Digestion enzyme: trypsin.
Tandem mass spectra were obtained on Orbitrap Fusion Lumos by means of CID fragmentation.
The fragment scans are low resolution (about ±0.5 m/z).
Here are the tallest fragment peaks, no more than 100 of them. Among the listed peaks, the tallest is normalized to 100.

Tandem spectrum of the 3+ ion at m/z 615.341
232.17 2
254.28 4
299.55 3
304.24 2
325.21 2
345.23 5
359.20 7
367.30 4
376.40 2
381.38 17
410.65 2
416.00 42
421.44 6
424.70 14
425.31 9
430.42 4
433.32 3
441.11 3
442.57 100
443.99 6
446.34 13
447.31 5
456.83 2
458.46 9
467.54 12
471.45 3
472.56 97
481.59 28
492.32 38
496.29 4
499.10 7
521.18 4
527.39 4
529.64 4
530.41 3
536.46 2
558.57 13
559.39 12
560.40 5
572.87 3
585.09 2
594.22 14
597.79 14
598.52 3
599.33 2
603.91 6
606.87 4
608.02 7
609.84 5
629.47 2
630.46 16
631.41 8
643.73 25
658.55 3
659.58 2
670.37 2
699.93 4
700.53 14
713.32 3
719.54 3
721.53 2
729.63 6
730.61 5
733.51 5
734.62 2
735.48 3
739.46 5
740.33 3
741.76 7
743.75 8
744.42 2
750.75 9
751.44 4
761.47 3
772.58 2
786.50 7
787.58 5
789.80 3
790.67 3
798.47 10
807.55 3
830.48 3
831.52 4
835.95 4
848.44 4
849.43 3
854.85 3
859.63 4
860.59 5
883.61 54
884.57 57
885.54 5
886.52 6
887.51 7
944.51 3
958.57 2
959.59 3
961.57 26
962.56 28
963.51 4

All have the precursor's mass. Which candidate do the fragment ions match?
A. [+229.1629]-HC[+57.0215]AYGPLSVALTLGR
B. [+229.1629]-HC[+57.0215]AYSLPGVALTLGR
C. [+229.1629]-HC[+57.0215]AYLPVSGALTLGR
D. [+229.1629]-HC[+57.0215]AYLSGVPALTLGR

Option B.

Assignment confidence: 99%
Annotated peaks: y2 at 232.17; y3 at 345.23; b1 at 367.30; b4 2+ at 381.38; b5 2+ at 424.70; y9 2+ at 442.57; y4 at 446.34; y4 13C at 447.31; b6 2+ at 481.59; b2 at 527.39; b8 2+ at 558.57; y5 at 559.39; y5 13C at 560.40; y6 at 630.46; y6 13C at 631.41; b10 2+ at 643.73; b12 2+ at 750.75; b4 at 761.47; y8 at 786.50; b5-H2O at 830.48; b5 at 848.44; y9 at 883.61; b6 at 961.57